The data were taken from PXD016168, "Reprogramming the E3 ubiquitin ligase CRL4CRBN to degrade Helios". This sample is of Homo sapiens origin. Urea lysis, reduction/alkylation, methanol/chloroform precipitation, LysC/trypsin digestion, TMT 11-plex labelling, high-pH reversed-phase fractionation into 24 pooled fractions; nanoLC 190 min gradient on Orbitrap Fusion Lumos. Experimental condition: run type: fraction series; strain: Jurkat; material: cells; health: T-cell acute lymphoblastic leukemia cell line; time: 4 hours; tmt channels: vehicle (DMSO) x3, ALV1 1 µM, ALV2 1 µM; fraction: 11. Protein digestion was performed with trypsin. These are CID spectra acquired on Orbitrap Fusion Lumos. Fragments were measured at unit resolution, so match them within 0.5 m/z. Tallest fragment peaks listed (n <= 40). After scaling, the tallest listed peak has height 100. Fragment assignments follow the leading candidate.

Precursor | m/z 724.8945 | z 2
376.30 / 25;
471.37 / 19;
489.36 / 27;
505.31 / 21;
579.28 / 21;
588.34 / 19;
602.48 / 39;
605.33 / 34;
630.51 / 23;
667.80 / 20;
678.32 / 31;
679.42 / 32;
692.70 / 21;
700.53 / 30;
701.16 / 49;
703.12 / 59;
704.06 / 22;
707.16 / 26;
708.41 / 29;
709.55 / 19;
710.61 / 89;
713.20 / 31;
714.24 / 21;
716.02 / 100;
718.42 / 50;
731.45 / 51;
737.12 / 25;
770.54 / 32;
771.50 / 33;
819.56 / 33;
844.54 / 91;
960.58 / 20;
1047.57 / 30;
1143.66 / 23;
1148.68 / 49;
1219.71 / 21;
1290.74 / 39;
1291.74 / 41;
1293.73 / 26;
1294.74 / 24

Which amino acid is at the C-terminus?
Arginine (R).

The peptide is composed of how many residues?
11 residues.

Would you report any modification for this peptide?
Yes. Mods: a TMT 6/10/11-plex tag on the N-terminus.

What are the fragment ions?
605.33 y5, 718.42 y6, 960.58 y8, 1047.57 y9, 1148.68 y10, 489.36 b3, 602.48 b4, 731.45 b5, 844.54 b6, 1143.66 b9, 588.34 y5-NH3, 471.37 b3-H2O, 716.02 prec-H2O^2+

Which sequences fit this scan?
{"(tmt)-ATSLELPMAMR": "99%"}

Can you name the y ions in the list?
y5, y6, y8, y9 and y10.

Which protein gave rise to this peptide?
Histone-lysine N-methyltransferase 2B (KMT2B, Q9UMN6), residues 2555 to 2565.

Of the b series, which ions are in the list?
b3, b4, b5, b6 and b9.

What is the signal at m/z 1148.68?
Peak at m/z 1148.68, assigned y10: the last 10 residues (TSLELPMAMR), charge 1+.